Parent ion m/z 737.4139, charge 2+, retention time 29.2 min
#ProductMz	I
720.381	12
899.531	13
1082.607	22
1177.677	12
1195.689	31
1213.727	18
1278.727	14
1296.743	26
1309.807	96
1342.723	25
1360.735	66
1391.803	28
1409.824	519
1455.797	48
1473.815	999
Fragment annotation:
precursor+	1473.815
b10+	1195.689
b11+	1342.723
b9+	1082.607
b11-CH4SO+	1278.727
b10-H2O+	1177.677
Top hit: RPRLTSNEKLM(+15.99)L, probability 90%
Precursor mass error: -0.1 ppm | Bond coverage: 3 of 11 | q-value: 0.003

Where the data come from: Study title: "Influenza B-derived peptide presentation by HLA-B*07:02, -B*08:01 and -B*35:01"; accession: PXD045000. The sample comes from Homo sapiens. Sample details: strain: C1R.B*07:02; material: B-lymphoblastoid cells; genotype: transfected with HLA-B*07:02; treatment: uninfected; extract: HLA class I peptides immunopurified with W6/32 antibody; fraction: pool 9. Take into account that no protease digestion was applied to these peptides. Instrument used: Q Exactive.